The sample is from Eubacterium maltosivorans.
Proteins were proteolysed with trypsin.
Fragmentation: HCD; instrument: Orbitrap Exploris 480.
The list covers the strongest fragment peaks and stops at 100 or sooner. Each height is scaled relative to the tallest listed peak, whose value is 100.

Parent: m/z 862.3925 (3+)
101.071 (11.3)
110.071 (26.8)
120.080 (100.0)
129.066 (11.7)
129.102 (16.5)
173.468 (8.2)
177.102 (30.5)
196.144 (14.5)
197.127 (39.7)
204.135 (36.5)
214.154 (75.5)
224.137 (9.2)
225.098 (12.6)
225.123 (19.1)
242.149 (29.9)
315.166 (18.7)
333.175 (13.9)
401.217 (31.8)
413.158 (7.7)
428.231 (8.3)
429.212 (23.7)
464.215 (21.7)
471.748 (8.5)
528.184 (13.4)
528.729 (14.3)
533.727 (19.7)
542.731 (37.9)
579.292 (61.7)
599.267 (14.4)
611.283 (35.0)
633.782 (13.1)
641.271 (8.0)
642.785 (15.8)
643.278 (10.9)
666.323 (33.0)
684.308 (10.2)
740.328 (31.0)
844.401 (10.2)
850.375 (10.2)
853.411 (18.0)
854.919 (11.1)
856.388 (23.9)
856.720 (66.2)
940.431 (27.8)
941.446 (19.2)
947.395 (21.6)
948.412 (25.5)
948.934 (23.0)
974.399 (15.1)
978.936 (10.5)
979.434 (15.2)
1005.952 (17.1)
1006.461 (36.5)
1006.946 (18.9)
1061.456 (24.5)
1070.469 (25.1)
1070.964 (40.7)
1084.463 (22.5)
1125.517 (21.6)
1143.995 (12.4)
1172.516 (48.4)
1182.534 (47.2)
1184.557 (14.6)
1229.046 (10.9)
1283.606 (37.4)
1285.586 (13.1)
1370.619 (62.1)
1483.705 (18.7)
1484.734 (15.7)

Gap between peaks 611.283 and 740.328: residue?
The difference is 129.045, which corresponds to glutamate (E), residue mass 129.043.

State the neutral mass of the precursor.
The m/z less the proton mass (1.00728), all multiplied by 3, is 2584.156 Da.

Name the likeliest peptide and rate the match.
QLGFEDGMSHISTGGGASLEFMEGK
Certainty: very high, 99%
Could also be: none found

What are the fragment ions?
ion	m/z
y2	204.135
y3	333.175
y4	464.215
y5	611.283
y6	740.328
y7	853.411
y8	940.431
y11	1125.517
y12	1182.534
y13	1283.606
y14	1370.619
y15	1483.705
y20 2+	1005.952
y21 2+	1070.469
y22 2+	1143.995
y23 2+	1172.516
y24 2+	1229.046
b2	242.149
y1-H2O	129.102
y3-H2O	315.166
y13-NH3 2+	633.782
y21-H2O 2+	1061.456
b2-H2O	224.137
b2-NH3	225.123
b4-H2O	428.231
b4-NH3	429.212
b9-H2O	947.395
b10-H2O	1084.463
b10-H2O 2+	542.731
b11-H2O 2+	599.267
b12-H2O 2+	642.785
b12-NH3 2+	643.278
b20-H2O 2+	978.936
b20-NH3 2+	979.434
a1	101.071
a2	214.154
prec-H2O 3+	856.388
prec-NH3 3+	856.720
internal GA	129.066
internal SH	225.098
internal GMSH	413.158
imm(H)	110.071
imm(F)	120.080
y20 2+ isotope	1006.461
y21 2+ isotope	1070.964

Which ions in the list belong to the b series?
b2.

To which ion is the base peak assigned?
What appears at m/z 120.080 is imm(F), namely the immonium ion of phenylalanine.